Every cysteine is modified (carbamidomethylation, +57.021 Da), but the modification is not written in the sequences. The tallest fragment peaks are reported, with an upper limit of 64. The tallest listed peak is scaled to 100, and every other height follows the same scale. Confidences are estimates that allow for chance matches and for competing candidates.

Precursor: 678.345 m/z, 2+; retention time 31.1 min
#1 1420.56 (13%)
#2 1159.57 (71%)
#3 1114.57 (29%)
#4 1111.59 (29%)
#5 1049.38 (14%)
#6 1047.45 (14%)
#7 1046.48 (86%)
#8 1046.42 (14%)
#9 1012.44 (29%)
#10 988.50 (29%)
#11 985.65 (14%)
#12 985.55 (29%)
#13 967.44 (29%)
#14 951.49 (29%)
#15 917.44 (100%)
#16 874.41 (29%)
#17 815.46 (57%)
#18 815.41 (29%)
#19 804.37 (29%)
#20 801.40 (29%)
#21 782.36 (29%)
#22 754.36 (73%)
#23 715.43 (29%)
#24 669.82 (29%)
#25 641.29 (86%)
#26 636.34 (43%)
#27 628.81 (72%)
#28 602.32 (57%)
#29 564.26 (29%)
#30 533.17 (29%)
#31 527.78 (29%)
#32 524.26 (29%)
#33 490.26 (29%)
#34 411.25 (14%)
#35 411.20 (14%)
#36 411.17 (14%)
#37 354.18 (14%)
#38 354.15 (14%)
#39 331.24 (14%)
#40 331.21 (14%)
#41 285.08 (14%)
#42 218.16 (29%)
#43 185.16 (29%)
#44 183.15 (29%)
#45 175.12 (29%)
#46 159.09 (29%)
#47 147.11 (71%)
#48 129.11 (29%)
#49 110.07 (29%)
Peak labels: 602.32 (b5); 628.81 (y10 2+); 641.29 (y5); 669.82 (precursor-NH3 2+); 754.36 (y6); 917.44 (y7); 1046.48 (y8); 1159.57 (y9)
Likeliest peptide: VPLEYISYTDR (confidence 99%)
PTMs: none; Elemental formula: C62H94N14O20; Monoisotopic mass: 1354.6769 Da; Matched intensity: 35%; Bonds covered: 6 of 10; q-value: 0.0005; Protein's organism: Actinidia chinensis; Order taken from the database: S7-R11

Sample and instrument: The origin of the sample is Actinidia chinensis. EVs pelleted by ultracentrifugation (100000 g) from germination medium, lysed in RIPA, S-trap trypsin digestion, RP-HPLC (C18 microflow) on TripleTOF 6600+, data-dependent acquisition (Top 30). enzyme=trypsin. Instrument of acquisition: TripleTOF 6600.